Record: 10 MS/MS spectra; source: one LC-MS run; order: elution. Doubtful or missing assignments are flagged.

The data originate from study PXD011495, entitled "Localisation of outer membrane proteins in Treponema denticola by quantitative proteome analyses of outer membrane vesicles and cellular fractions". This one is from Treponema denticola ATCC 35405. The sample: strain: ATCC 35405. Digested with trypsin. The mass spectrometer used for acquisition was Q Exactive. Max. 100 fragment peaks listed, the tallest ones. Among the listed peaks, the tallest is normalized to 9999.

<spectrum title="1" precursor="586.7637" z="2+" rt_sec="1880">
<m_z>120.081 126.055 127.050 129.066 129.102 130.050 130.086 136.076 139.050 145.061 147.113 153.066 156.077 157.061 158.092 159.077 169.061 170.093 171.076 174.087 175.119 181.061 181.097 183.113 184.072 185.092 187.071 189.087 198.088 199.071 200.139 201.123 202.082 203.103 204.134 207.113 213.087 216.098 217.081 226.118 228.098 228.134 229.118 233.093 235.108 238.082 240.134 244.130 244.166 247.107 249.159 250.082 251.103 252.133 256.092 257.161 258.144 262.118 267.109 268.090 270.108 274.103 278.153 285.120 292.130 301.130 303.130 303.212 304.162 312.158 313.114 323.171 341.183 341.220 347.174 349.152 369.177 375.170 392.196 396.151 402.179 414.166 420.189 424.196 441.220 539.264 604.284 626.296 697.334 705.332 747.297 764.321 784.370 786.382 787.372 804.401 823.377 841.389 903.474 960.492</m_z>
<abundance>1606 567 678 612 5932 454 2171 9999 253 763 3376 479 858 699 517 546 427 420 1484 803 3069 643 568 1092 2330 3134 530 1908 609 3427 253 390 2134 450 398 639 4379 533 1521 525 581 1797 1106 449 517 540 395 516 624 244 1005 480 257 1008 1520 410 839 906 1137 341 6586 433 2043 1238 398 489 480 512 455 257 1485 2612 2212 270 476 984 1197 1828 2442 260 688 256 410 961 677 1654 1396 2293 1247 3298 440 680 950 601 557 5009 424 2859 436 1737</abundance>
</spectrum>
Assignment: GGSEGSASFNMK picked at isotope +1
P(correct): 90%
Molecular formula: C47H74N14O19S
Share of listed intensity explained: 31%
Bond coverage: 9 of 11
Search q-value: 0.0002
Measured neutral mass: 1171.513 Da (M+1 peak)
Stretches of unproven order: G1-S3
What each peak is: 120.081 imm(F) | 129.102 y1-H2O | 130.086 y1-NH3 | 147.113 y1 | 174.087 a3 | 184.072 b3-H2O | 198.088 internal-GSA-H2O | 202.082 b3 | 216.098 internal-GSA | 256.092 internal-GSE-H2O | 274.103 internal-GSE | 278.153 y2 | 303.130 internal-GSAS | 313.114 b4-H2O | 349.152 internal-SFN | 375.170 y3-NH3 | 392.196 y3 | 420.189 internal-ASFN | 539.264 y4 | 626.296 y5 | 697.334 y6 | 784.370 y7 | 823.377 y8-H2O | 841.389 y8

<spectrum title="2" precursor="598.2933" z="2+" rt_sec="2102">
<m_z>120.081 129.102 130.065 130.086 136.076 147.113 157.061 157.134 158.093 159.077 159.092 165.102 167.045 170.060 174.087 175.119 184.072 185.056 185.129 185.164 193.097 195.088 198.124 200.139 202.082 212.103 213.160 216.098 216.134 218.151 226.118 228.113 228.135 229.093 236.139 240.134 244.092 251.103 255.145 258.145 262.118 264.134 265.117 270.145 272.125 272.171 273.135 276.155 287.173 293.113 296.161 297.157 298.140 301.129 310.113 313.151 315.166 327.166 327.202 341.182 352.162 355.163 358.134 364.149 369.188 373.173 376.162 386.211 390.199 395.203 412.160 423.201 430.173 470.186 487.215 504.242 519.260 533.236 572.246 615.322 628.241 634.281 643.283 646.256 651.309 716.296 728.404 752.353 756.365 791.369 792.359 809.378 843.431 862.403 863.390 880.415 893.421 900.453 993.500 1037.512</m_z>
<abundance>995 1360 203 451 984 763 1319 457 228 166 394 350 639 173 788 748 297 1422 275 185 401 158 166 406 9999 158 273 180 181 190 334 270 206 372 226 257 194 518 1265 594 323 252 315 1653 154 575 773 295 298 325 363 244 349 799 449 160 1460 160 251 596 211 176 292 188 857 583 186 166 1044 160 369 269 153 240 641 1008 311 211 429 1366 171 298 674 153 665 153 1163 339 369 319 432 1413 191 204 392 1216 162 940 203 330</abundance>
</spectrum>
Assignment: SNLAGTFNNEK picked at isotope +1
P(correct): 99%
Molecular formula: C50H79N15O19
Share of listed intensity explained: 55%
Bond coverage: 9 of 10
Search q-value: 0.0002
Measured neutral mass: 1194.572 Da (M+1 peak)
Stretches of unproven order: S1-N2
What each peak is: 120.081 imm(F) | 129.102 y1-H2O | 130.086 y1-NH3 | 147.113 y1 | 157.134 internal-LA-CO | 159.077 internal-GT | 174.087 a2 | 184.072 b2-H2O | 185.056 b2-NH3 | 185.129 internal-LA | 200.139 internal-NL-CO | 202.082 b2 | 216.098 internal-NE-CO | 228.135 internal-NL | 229.093 internal-NN | 244.092 internal-NE | 258.145 y2-H2O | 262.118 internal-FN | 276.155 y2 | 287.173 a3 | 297.157 b3-H2O | 298.140 b3-NH3 | 315.166 b3 | 358.134 internal-NNE | 373.173 y3-NH3 | 376.162 internal-FNN | 390.199 y3 | 487.215 y4-NH3 | 504.242 y4 | 634.281 y5-NH3 | 651.309 y5 | 752.353 y6 | 791.369 y7-H2O | 792.359 y7-NH3 | 809.378 y7 | 862.403 y8-H2O | 863.390 y8-NH3 | 880.415 y8 | 993.500 y9

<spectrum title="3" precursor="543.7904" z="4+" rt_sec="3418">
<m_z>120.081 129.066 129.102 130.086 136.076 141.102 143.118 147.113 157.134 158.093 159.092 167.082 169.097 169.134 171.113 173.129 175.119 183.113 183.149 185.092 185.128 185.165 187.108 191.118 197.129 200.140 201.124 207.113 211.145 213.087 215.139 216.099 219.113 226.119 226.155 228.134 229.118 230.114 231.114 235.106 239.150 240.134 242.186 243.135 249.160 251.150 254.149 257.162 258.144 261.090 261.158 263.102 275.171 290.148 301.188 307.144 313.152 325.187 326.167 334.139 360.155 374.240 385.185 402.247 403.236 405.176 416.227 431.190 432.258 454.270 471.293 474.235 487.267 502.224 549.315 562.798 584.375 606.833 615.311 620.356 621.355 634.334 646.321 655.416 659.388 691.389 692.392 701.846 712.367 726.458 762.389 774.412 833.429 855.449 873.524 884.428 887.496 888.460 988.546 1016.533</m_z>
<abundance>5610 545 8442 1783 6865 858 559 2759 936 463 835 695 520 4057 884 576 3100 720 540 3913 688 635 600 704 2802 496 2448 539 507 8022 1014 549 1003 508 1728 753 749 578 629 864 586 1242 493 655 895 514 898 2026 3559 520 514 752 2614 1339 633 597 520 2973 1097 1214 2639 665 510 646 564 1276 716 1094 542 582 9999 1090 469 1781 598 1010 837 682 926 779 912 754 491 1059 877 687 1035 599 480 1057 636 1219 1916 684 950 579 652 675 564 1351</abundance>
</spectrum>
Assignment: LKMEIESQPVELDQVERK picked at isotope +1
P(correct): 90%
Molecular formula: C93H159N25O32S
Share of listed intensity explained: 15%
Bond coverage: 8 of 17
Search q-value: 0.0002
Measured neutral mass: 2171.132 Da (M+1 peak)
Stretches of unproven order: L1-K2, M3-Q8, P9-V10, Q14-V15, E16-R17
What each peak is: 129.102 y1-H2O | 130.086 y1-NH3 | 147.113 y1 | 242.186 b2 | 257.162 y4-H2O++ | 432.258 y3 | 606.833 y10++ | 659.388 y5 | 774.412 y6 | 887.496 y7 | 1016.533 y8

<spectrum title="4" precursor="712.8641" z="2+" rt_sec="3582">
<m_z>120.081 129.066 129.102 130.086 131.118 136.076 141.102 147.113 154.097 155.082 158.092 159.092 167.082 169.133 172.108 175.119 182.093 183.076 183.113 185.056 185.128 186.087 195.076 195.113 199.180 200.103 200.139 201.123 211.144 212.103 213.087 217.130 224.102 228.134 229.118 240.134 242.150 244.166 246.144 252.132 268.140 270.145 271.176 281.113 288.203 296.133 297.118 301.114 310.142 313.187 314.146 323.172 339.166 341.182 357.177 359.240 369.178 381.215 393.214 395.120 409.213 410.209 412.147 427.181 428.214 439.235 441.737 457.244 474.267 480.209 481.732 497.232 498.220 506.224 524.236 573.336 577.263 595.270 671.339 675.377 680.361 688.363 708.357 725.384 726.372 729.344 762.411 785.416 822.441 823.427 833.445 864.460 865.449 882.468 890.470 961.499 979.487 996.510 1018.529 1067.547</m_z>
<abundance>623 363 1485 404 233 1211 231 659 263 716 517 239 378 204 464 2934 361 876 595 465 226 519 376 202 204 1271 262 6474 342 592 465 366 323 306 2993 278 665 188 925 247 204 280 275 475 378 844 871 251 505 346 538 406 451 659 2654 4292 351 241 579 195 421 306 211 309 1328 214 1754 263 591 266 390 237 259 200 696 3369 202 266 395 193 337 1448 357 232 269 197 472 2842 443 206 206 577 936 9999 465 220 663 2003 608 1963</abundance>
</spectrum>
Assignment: DLQANPPDVDALR picked at isotope +1
P(correct): 99%
Molecular formula: C60H98N18O22
Share of listed intensity explained: 70%
Bond coverage: 11 of 12
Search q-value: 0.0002
Measured neutral mass: 1423.714 Da (M+1 peak)
Stretches of unproven order: D1-L2
What each peak is: 158.092 y1-NH3 | 172.108 internal-QA-CO | 175.119 y1 | 185.128 internal-AL | 186.087 internal-AN | 195.113 internal-PP | 200.103 internal-QA | 201.123 a2 | 212.103 internal-NP | 213.087 internal-PD | 229.118 b2 | 242.150 internal-LQ | 271.176 y2-NH3 | 288.203 y2 | 310.142 internal-PPD | 313.187 internal-LQA | 314.146 internal-QAN | 339.166 b3-H2O | 357.177 b3 | 359.240 y3 | 393.214 y7++ | 427.181 internal-PDVD | 428.214 b4 | 441.737 y8++ | 457.244 y4-NH3 | 474.267 y4 | 498.220 internal-PDVDA | 524.236 internal-PPDVD | 573.336 y5 | 595.270 internal-PPDVDA | 671.339 y6-NH3 | 688.363 y6 | 785.416 y7 | 864.460 y8-H2O | 865.449 y8-NH3 | 882.468 y8 | 979.487 y9-NH3 | 996.510 y9 | 1067.547 y10

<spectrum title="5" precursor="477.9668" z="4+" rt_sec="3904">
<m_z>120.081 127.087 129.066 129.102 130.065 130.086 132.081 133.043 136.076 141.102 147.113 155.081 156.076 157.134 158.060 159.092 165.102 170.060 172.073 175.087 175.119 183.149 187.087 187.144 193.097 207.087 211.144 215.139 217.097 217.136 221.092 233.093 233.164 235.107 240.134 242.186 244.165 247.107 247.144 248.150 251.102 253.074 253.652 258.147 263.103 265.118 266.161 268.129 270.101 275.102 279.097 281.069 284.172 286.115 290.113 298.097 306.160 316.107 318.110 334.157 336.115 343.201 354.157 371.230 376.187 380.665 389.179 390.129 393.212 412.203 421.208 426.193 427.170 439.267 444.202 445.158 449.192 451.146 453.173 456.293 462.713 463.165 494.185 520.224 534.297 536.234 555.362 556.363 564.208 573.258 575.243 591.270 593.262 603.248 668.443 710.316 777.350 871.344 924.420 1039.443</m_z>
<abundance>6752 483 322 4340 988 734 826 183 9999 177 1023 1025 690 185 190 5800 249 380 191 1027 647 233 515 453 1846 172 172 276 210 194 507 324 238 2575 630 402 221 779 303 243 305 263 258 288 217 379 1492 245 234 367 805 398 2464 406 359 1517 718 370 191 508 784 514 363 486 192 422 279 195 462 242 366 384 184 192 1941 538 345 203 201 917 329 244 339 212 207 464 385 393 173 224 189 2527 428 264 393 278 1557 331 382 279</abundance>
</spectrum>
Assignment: LKEYDGYDFWFC(cam)HK picked at isotope +1
P(correct): 99%
Molecular formula: C91H118N20O24S
Share of listed intensity explained: 70%
Bond coverage: 10 of 13
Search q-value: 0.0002
Measured neutral mass: 1907.838 Da (M+1 peak)
Stretches of unproven order: L1-K2, D5-Y7
What each peak is: 120.081 imm(F) | 129.102 y1-H2O | 130.086 y1-NH3 | 133.043 imm(C(cam)) | 136.076 imm(Y) | 147.113 y1 | 159.092 imm(W) | 193.097 internal-GY-CO | 221.092 internal-GY | 235.107 internal-DF-CO | 240.134 internal-KE-H2O | 242.186 b2 | 251.102 internal-YD-CO | 258.147 internal-KE | 263.103 internal-DF | 266.161 y2-H2O | 270.101 internal-C(cam)H-CO | 279.097 internal-YD | 284.172 y2 | 298.097 internal-C(cam)H | 306.160 internal-FW-CO | 334.157 internal-FW | 371.230 b3 | 380.665 y5-NH3++ | 389.179 y5++ | 421.208 internal-KEY | 426.193 y3-H2O | 444.202 y3 | 451.146 internal-DGYD | 462.713 y6++ | 494.185 internal-WFC(cam) | 520.224 y7++ | 534.297 b4 | 536.234 internal-KEYD | 573.258 y4-H2O | 591.270 y4 | 777.350 y5 | 924.420 y6 | 1039.443 y7

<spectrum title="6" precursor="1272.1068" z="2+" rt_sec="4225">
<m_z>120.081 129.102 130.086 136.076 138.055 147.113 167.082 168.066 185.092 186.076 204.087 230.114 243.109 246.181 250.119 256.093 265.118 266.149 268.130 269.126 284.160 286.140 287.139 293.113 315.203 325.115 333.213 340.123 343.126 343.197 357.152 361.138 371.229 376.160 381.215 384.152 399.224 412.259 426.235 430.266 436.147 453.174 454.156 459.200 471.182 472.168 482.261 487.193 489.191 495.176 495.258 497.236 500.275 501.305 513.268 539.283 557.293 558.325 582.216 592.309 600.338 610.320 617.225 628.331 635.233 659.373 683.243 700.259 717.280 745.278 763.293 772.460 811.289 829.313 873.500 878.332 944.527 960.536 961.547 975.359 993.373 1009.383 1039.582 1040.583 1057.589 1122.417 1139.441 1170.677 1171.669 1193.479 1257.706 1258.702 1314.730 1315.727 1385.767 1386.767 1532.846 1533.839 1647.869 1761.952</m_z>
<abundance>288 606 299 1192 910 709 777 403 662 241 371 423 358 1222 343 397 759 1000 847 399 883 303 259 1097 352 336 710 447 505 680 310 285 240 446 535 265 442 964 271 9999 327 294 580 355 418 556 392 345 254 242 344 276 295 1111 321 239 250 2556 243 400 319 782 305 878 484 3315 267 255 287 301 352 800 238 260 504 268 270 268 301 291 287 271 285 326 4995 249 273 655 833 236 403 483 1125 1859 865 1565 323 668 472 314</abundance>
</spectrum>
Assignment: YESDGTQNNFAGSLPSTITGAPSVK picked at isotope +2
P(correct): 60%
Alternative assignments: YESDGTQNN(deam)FAGSLPSTITGAPSVK picked at isotope +1 [35%]
The 1 Da shift has two readings: isotope or deamidation.
Measured neutral mass: 2542.199 Da (M+2 peak)
What each peak is for the first candidate: 120.081 imm(F) | 129.102 y1-H2O | 130.086 y1-NH3 | 136.076 imm(Y) | 147.113 y1 | 167.082 internal-PS-H2O | 185.092 internal-PS | 230.114 internal-TQ | 243.109 internal-QN | 246.181 y2 | 265.118 a2 | 266.149 internal-PSV-H2O | 268.130 internal-PST-H2O | 284.160 internal-PSV | 286.140 internal-PST | 293.113 b2 | 315.203 y3-H2O | 333.213 y3 | 343.197 internal-ITGA | 357.152 internal-QNN | 361.138 internal-SDGT | 376.160 internal-NNF | 399.224 internal-LPST | 412.259 y4-H2O | 430.266 y4 | 495.176 b4 | 500.275 internal-PSTIT | 501.305 y5 | 557.293 internal-PSTITG | 558.325 y6 | 635.233 b6-H2O | 659.373 y7 | 763.293 b7-H2O | 772.460 y8 | 873.500 y9 | 960.536 y10 | 961.547 y10 isotope | 1009.383 b9 | 1039.582 y11-H2O | 1040.583 y11-H2O isotope | 1057.589 y11 | 1139.441 b10-NH3 | 1170.677 y12 | 1257.706 y13 | 1258.702 y13 isotope | 1314.730 y14 | 1315.727 y14 isotope | 1385.767 y15 | 1386.767 y15 isotope | 1532.846 y16 | 1533.839 y16 isotope

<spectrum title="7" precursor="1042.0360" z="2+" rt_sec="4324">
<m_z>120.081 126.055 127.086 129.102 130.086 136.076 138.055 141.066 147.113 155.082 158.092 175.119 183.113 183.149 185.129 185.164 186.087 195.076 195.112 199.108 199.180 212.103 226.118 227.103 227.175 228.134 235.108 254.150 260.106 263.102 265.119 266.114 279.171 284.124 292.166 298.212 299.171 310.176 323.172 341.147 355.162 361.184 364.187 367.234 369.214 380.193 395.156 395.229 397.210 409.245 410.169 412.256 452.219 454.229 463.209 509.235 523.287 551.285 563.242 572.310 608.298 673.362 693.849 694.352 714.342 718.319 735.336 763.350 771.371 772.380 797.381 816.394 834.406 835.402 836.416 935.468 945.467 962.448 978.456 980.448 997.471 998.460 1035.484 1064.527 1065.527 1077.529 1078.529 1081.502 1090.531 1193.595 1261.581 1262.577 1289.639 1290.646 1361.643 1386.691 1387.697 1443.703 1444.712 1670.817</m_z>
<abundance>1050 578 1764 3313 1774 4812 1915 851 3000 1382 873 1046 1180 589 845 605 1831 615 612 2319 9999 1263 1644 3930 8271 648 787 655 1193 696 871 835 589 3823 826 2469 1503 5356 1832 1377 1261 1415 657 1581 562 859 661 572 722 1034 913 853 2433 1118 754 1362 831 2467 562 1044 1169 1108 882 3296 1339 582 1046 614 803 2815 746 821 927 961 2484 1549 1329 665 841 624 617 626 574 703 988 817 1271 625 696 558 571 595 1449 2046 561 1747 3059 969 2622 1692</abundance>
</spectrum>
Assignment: LIANPEGPPQEVYTYVYK picked at isotope +2
P(correct): 99%
Molecular formula: C98H145N21O29
Share of listed intensity explained: 56%
Bond coverage: 13 of 17
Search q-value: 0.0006
Measured neutral mass: 2082.057 Da (M+2 peak)
Stretches of unproven order: P5-E6, P9-Q10, E11-V12
What each peak is: 129.102 y1-H2O | 130.086 y1-NH3 | 136.076 imm(Y) | 147.113 y1 | 199.180 a2 | 227.175 b2 | 266.114 internal-PEG-H2O | 284.124 internal-PEG | 292.166 y2-H2O | 298.212 b3 | 299.171 internal-IAN | 310.176 y2 | 323.172 internal-PPQ | 341.147 internal-NPE | 355.162 internal-PQE | 364.187 internal-VYT | 380.193 internal-GPPQ | 395.229 b4-NH3 | 409.245 y3 | 412.256 b4 | 454.229 internal-PQEV | 551.285 internal-PPQEV | 572.310 y4 | 673.362 y5 | 693.849 y11++ | 694.352 y11++ isotope | 714.342 internal-PPQEVY | 835.402 y14++ | 836.416 y6 | 1064.527 y8 | 1065.527 y8 isotope | 1289.639 y10 | 1290.646 y10 isotope | 1386.691 y11 | 1387.697 y11 isotope | 1443.703 y12 | 1444.712 y12 isotope

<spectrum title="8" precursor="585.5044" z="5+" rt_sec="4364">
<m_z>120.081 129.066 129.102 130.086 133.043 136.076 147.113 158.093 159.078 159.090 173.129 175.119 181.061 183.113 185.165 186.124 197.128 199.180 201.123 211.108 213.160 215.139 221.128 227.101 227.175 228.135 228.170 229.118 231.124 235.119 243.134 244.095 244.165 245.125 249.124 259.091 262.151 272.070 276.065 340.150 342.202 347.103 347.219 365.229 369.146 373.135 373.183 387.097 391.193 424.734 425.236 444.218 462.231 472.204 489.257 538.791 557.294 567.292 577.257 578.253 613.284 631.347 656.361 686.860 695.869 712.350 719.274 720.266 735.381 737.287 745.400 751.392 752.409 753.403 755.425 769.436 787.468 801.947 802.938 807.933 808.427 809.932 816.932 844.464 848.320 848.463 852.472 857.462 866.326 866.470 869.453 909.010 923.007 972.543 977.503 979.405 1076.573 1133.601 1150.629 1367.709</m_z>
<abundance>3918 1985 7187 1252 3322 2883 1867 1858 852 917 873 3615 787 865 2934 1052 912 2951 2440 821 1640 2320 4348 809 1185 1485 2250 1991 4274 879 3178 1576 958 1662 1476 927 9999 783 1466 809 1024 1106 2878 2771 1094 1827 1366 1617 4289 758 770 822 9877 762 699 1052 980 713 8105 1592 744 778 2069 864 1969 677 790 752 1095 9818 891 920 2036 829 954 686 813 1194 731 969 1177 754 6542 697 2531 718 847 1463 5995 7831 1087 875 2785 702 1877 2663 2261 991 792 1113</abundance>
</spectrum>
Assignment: VKHPGSELEVGKEIEVIVIEC(cam)DAESR picked at isotope +1
P(correct): 98%
Molecular formula: C125H208N34O44S
Share of listed intensity explained: 66%
Bond coverage: 21 of 25
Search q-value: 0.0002
Measured neutral mass: 2922.486 Da (M+1 peak)
Stretches of unproven order: V1-K2, P4-E7
What each peak is: 133.043 imm(C(cam)) | 158.093 y1-NH3 | 175.119 y1 | 185.165 internal-VI-CO | 186.124 internal-GK | 201.123 internal-EV-CO | 211.108 internal-EV-H2O | 213.160 internal-VI | 215.139 internal-EL-CO | 228.170 b2 | 229.118 internal-EV | 235.119 internal-HP | 243.134 internal-EL | 245.125 y2-NH3 | 262.151 y2 | 276.065 internal-C(cam)D | 342.202 internal-LEV | 347.103 internal-C(cam)DA | 347.219 b3-H2O | 365.229 b3 | 369.146 y6++ | 373.183 y3-H2O | 391.193 y3 | 424.734 b8++ | 425.236 b8++ isotope | 444.218 y4-H2O | 462.231 y4 | 489.257 b9++ | 538.791 b10++ | 577.257 y5 | 613.284 internal-PGSELE | 631.347 b12++ | 686.860 b13-H2O++ | 695.869 b13++ | 719.274 y6-H2O | 720.266 y6-NH3 | 735.381 b7 | 737.287 y6 | 752.409 b14++ | 807.933 b15-H2O++ | 808.427 b15-NH3++ | 816.932 b15++ | 848.320 y7-H2O | 848.463 b8 | 857.462 b16-H2O++ | 866.326 y7 | 866.470 b16++ | 923.007 b17++ | 972.543 b18++ | 977.503 b9 | 979.405 y8 | 1076.573 b10 | 1133.601 b11

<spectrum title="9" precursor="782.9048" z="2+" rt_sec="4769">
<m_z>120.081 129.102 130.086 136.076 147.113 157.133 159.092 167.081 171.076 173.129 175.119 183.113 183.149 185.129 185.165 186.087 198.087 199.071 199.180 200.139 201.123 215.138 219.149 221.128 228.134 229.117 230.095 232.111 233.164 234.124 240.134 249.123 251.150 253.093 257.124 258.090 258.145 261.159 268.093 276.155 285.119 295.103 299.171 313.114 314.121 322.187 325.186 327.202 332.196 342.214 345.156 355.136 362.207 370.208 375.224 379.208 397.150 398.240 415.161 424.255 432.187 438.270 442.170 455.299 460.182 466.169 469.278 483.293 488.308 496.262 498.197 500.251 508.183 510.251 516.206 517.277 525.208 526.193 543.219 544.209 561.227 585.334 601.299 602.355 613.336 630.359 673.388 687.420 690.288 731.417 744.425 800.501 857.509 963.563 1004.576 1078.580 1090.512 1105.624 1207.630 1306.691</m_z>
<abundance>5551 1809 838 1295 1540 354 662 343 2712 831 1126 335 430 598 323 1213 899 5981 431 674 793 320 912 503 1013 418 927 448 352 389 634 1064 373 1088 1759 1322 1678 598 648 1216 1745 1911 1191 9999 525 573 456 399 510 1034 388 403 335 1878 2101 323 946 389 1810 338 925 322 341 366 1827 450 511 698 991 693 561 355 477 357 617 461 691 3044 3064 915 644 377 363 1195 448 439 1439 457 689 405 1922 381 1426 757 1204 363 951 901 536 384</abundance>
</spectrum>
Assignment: (+26)-DGNFTFLAANIVEK
P(correct): 85%
Alternative assignments: other [15%]
Share of listed intensity explained: 66%
Bond coverage: 12 of 13
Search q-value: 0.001
Measured neutral mass: 1563.795 Da
Stretches of unproven order: D1-G2
What each peak is: 120.081 imm(F) | 129.102 y1-H2O | 130.086 y1-NH3 | 147.113 y1 | 157.133 internal-LA-CO | 171.076 a2 | 185.129 internal-LA | 186.087 internal-AN | 199.071 b2 | 200.139 internal-NI-CO | 201.123 internal-VE-CO | 221.128 internal-FT-CO | 228.134 internal-NI | 229.117 internal-VE | 233.164 internal-FL-CO | 249.123 internal-FT | 257.124 internal-AAN | 258.145 y2-H2O | 261.159 internal-FL | 276.155 y2 | 285.119 a3 | 295.103 b3-H2O | 299.171 internal-ANI | 313.114 b3 | 327.202 internal-NIV | 332.196 internal-FLA | 362.207 internal-TFL | 370.208 internal-LAAN | 375.224 y3 | 398.240 internal-ANIV | 432.187 a4 | 442.170 b4-H2O | 460.182 b4 | 488.308 y4 | 543.219 b5-H2O | 544.209 b5-NH3 | 561.227 b5 | 602.355 y5 | 673.388 y6 | 690.288 b6-H2O | 744.425 y7 | 857.509 y8 | 1004.576 y9 | 1105.624 y10

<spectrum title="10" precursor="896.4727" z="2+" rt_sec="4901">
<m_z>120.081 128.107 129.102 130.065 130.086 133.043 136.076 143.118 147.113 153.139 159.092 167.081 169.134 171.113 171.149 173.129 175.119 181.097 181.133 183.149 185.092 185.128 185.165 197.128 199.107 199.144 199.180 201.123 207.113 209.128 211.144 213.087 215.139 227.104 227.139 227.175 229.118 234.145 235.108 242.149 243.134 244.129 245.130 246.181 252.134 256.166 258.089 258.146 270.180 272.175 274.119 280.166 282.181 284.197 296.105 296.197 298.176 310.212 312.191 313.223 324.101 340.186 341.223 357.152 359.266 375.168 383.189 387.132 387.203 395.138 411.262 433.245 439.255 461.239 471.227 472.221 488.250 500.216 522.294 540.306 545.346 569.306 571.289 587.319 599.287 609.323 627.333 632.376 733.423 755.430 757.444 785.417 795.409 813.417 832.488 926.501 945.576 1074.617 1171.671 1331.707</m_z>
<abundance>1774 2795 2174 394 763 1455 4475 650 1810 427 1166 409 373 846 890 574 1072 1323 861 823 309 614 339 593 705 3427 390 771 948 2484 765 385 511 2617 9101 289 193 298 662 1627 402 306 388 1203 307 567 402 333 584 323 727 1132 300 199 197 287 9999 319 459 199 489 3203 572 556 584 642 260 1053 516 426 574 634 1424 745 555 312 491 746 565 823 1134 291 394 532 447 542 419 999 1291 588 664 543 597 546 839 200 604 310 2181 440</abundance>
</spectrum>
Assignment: (ac)-IAAYC(cam)PELVTSWIVK
P(correct): 85%
Alternative assignments: other [15%]
Molecular formula: C84H130N18O23S
Share of listed intensity explained: 71%
Bond coverage: 13 of 14
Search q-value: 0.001
Measured neutral mass: 1790.931 Da
Stretches of unproven order: I1-A2
What each peak is: 128.107 a1 | 129.102 y1-H2O | 130.086 y1-NH3 | 133.043 imm(C(cam)) | 136.076 imm(Y) | 147.113 y1 | 159.092 imm(W) | 173.129 internal-VT-CO | 199.107 internal-PE-CO | 199.144 a2 | 201.123 internal-VT | 207.113 internal-AY-CO | 209.128 b2-H2O | 215.139 internal-EL-CO | 227.104 internal-PE | 227.139 b2 | 235.108 internal-AY | 243.134 internal-EL | 246.181 y2 | 258.089 internal-C(cam)P | 270.180 a3 | 274.119 internal-SW | 280.166 b3-H2O | 296.105 internal-YC(cam)-CO | 298.176 b3 | 324.101 internal-YC(cam) | 340.186 internal-PEL | 359.266 y3 | 375.168 internal-TSW | 387.132 internal-C(cam)PE | 387.203 internal-SWI | 395.138 internal-AYC(cam) | 433.245 a4 | 439.255 internal-PELV | 461.239 b4 | 488.250 internal-TSWI | 500.216 internal-C(cam)PEL | 540.306 internal-PELVT | 545.346 y4 | 627.333 internal-PELVTS | 632.376 y5 | 733.423 y6 | 832.488 y7 | 945.576 y8 | 1074.617 y9 | 1171.671 y10 | 1331.707 y11